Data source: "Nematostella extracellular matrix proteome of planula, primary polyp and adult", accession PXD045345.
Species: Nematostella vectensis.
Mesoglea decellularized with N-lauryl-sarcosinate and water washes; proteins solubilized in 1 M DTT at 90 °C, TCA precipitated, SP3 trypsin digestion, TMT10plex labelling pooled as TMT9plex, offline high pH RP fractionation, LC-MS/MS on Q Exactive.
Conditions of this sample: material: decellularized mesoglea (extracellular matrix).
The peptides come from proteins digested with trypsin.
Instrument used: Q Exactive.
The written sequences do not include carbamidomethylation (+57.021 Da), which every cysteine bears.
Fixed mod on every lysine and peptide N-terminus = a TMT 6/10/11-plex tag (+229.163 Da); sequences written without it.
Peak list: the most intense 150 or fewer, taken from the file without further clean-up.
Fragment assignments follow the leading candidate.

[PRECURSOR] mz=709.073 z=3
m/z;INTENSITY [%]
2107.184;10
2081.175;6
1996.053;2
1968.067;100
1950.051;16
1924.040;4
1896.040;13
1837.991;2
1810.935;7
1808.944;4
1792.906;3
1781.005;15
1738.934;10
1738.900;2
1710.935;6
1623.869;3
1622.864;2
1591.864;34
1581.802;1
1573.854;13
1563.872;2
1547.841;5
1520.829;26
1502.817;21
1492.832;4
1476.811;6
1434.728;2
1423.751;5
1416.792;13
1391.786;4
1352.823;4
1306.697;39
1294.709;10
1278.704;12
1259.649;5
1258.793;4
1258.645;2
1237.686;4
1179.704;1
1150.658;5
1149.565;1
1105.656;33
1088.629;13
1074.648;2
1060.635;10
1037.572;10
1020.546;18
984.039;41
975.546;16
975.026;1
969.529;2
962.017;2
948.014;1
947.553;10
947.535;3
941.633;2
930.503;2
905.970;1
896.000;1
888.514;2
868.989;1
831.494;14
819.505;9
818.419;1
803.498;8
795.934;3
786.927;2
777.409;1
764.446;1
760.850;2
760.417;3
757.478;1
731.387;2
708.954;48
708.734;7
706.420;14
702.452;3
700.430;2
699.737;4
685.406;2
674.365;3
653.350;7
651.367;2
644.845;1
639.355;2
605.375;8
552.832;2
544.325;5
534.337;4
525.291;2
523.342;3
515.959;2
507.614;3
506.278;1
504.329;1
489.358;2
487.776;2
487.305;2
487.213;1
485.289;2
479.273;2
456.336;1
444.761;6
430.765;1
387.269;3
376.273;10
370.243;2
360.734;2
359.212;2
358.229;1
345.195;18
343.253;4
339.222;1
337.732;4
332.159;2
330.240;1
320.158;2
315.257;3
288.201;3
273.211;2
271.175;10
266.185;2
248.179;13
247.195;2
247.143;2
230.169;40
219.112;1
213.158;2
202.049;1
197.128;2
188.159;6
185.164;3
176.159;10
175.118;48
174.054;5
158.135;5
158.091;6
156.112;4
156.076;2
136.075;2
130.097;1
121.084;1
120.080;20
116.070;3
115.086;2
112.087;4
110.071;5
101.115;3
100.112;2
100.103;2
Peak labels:
| m/z | ion |
|---|---|
| 175.118 | y1 +R |
| 288.201 | y2 +L |
| 387.269 | y3 +V |
| 534.337 | y4 +F |
| 605.375 | y5 +A |
| 706.420 | y6 +T |
| 819.505 | y7 +L |
| 1037.572 | y8 +W[+31.9898] |
| 1150.658 | y9 +L |
| 1237.686 | y10 +S |
| 1294.709 | y11 +G |
| 1423.751 | y12 +E |
| 1781.005 | y13 +K |
| 345.195 | b1 +D |
| 702.452 | b2 +K |
| 831.494 | b3 +E |
| 888.514 | b4 +G |
| 444.761 | b4²⁺ |
| 975.546 | b5 +S |
| 1088.629 | b6 +L |
| 1306.697 | b7 +W[+31.9898] |
| 1520.829 | b9 +LT |
| 1591.864 | b10 +A |
| 1738.934 | b11 +F |
| 1837.991 | b12 +V |
| 158.091 | y1-NH3 |
| 271.175 | y2-NH3 |
| 370.243 | y3-NH3 |
| 1020.546 | y8-NH3 |
| 479.273 | b5-H2O²⁺ |
| 644.845 | b7-H2O²⁺ |
| 1502.817 | b9-H2O |
| 1573.854 | b10-H2O |
| 803.498 | a3 |
| 947.553 | a5 |
| 1060.635 | a6 |
| 1278.704 | a7 |
| 1492.832 | a9 |
| 1563.872 | a10 |
| 1710.935 | a11 |
| 185.164 | internal VL-CO |
| 213.158 | internal VL |
| 219.112 | internal AF |
| 247.143 | internal FV |
| 320.158 | internal TAF |
| 332.159 | internal LW[+31.9898] |
| 487.305 | internal KE |
| 544.325 | internal KEG |
| 112.087 | immonium R-NH3 |
| 120.080 | immonium F |
| 230.169 | tag ion |
| 121.084 | immonium F isotope |
Peptide call: DKEGSLW[+31.9898]LTAFVLR (probable, 90%)
Elemental formula: C92[13C]8H159N21[15N]2O27
Theoretical neutral mass: 2124.1985 Da
Measured neutral mass: 2124.197 Da
Residues whose order the peaks leave open: none